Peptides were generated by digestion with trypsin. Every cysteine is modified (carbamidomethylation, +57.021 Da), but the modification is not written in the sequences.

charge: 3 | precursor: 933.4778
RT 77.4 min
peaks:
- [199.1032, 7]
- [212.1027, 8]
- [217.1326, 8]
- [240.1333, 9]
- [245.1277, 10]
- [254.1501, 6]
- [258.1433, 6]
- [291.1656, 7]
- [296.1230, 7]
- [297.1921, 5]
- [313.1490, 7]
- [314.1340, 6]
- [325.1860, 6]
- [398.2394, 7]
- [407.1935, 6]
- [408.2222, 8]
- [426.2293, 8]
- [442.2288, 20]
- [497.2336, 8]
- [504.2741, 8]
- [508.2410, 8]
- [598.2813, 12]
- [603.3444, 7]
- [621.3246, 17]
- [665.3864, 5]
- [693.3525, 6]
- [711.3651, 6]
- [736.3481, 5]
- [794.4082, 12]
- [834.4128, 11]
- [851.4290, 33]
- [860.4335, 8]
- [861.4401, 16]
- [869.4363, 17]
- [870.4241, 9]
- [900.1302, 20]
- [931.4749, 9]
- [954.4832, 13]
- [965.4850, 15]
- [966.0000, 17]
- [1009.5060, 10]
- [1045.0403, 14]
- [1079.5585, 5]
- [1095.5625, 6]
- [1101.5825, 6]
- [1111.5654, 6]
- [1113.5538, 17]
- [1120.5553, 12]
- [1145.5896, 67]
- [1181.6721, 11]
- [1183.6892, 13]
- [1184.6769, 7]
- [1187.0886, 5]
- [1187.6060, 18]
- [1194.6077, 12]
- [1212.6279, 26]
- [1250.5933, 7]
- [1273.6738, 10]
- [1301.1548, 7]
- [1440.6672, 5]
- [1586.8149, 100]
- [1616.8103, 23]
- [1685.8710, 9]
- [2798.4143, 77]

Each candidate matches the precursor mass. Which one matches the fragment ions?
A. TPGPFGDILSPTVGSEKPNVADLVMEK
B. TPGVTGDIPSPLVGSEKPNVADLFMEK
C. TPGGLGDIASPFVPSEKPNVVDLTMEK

Answer: C, TPGGLGDIASPFVPSEKPNVVDLTMEK. Matched b and y ion counts: 1 for A, 1 for B and 16 for C.

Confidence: 0.99
Ions assigned: 407.1935 is y3 +MEK, 508.2410 is y4 +T, 621.3246 is y5 +L, 736.3481 is y6 +D, 1145.5896 is y10, 1273.6738 is y11 +K, 1586.8149 is y14 +PSE, 1685.8710 is y15 +V, 1187.0886 is y22^2, 313.1490 is b4, 426.2293 is b5 +L, 598.2813 is b7 +GD, 711.3651 is b8 +I, 869.4363 is b10 +AS, 1113.5538 is b12 +PF, 1212.6279 is b13 +V, 258.1433 is y2-H2O, 408.2222 is b5-H2O, 693.3525 is b8-H2O, 851.4290 is b10-H2O, 1194.6077 is b13-H2O, 1187.6060 is b24-H2O^2, 398.2394 is a5, 2798.4143 is prec, 212.1027 is int(PN), 217.1326 is int(PF-CO), 245.1277 is int(PF), 296.1230 is int(PSE-H2O), 314.1340 is int(PSE), 325.1860 is int(PGGL), 442.2288 is int(PSEK), 497.2336 is int(PGGLGD)